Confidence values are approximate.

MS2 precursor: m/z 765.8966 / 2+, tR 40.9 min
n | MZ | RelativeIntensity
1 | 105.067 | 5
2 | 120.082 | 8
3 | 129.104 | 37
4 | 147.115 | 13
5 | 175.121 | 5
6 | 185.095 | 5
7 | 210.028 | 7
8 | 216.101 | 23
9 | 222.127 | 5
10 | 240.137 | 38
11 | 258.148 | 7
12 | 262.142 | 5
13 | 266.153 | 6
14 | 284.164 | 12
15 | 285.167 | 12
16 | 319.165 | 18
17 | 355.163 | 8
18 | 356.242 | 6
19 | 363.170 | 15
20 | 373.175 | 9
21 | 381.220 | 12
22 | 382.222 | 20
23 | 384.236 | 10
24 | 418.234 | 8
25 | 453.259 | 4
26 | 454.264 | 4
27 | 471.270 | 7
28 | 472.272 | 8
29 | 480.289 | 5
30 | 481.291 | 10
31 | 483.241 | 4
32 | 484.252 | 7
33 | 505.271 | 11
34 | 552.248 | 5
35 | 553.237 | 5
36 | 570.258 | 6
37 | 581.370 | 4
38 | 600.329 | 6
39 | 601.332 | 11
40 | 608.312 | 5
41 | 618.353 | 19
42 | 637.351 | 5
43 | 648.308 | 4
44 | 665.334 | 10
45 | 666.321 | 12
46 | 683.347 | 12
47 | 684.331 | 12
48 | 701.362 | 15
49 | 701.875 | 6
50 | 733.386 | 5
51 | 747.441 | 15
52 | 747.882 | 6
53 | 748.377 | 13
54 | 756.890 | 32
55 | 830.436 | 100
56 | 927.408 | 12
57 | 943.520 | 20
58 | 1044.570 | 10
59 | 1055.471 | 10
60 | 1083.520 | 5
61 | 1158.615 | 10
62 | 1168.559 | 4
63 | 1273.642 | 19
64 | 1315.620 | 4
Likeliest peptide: EKDNTLPDLSVGDK, 0.99
Mods: none
Error: +13.9 ppm
Bonds covered: 12 of 13
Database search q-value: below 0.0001
Source protein: DNA topoisomerase 1 (topA, A0AB35G0T6)
Taxon: Leuconostoc gelidum
Peak annotations:
129.104: y1-H2O+
147.115: y1+
216.101: int. NT
240.137: b2-H2O+
258.148: b2+
262.142: y2+
319.165: y3+
355.163: b3-H2O+
373.175: b3+
418.234: y4+
505.271: y5+
570.258: b5-H2O+
601.332: y6-NH3+
618.353: y6+
683.347: b6-H2O+
684.331: b6-NH3+
701.362: b6+
733.386: y7+
756.890: precursor-H2O++
830.436: y8+
943.520: y9+
1044.570: y10+
1158.615: y11+
1273.642: y12+

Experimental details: Sample details: material: bacterial cells; medium: meat simulation medium; time: exponential growth phase. The protein sample was treated with trypsin for digestion. Spectra from Q Exactive HF-X, fragmentation method HCD.